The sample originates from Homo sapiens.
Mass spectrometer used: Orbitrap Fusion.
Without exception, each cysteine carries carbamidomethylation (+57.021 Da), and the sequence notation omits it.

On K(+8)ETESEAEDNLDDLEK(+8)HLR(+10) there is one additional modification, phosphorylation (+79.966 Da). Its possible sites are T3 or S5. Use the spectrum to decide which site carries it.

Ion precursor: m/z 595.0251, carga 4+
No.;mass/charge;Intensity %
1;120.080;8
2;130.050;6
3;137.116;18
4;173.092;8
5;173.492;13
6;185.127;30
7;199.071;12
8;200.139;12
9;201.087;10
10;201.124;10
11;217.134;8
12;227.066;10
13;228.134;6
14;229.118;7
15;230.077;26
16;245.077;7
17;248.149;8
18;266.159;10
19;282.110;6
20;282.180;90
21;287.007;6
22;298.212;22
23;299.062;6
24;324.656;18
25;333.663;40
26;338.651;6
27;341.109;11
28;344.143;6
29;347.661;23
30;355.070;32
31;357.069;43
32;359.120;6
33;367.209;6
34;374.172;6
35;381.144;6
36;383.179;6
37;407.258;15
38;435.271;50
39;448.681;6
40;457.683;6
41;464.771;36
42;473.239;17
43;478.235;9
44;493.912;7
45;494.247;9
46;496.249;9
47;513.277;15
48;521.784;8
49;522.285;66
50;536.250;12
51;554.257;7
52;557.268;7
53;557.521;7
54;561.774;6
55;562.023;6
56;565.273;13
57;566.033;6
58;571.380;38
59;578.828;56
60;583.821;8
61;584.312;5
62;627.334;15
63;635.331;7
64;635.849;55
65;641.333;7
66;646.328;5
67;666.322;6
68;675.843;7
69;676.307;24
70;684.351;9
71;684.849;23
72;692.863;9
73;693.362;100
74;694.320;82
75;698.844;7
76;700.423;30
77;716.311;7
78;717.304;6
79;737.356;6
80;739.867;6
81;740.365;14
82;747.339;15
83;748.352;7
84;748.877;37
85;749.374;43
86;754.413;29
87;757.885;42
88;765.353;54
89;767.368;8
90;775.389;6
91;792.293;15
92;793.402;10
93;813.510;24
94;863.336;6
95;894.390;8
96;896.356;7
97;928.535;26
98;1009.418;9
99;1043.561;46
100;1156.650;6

The modification is located at S5, i.e. K(+8)ETES(ph)EAEDNLDDLEK(+8)HLR(+10). S5, not T3, is consistent with b3 at 367.209 and b4 at 496.249.

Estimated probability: 90%
Competing matches: K(+8)ET(ph)ESEAEDNLDDLEK(+8)HLR(+10), 10%
Peak labels (best match): 173.092 (internal EA-28), 185.127 (y1), 200.139 (internal NL-28), 201.087 (internal EA), 201.124 (internal LD-28), 227.066 (internal ED-18), 228.134 (internal NL), 229.118 (internal LD), 230.077 (internal DN), 245.077 (internal ED), 248.149 (b2-18), 266.159 (b2), 298.212 (y2), 341.109 (internal EDN-18), 344.143 (internal LDD), 347.661 (b6-98(2+)), 359.120 (internal EDN), 367.209 (b3), 383.179 (b7-98(2+)), 407.258 (y6(2+)), 435.271 (y3), 464.771 (y7(2+)), 478.235 (b4-18), 496.249 (b4), 513.277 (y8-18(2+)), 522.285 (y8(2+)), 565.273 (b5-98), 571.380 (y4), 578.828 (y9(2+)), 627.334 (y10-17(2+)), 635.849 (y10(2+)), 684.351 (y11-18(2+)), 684.849 (y11-17(2+)), 693.362 (y11(2+)), 694.320 (b6-98), 700.423 (y5), 748.877 (y12-18(2+)), 749.374 (y12-17(2+)), 757.885 (y12(2+)), 765.353 (b7-98), 792.293 (b6), 793.402 (y13(2+)), 813.510 (y6), 863.336 (b7), 894.390 (b8-98), 928.535 (y7), 1009.418 (b9-98), 1043.561 (y8), 1156.650 (y9)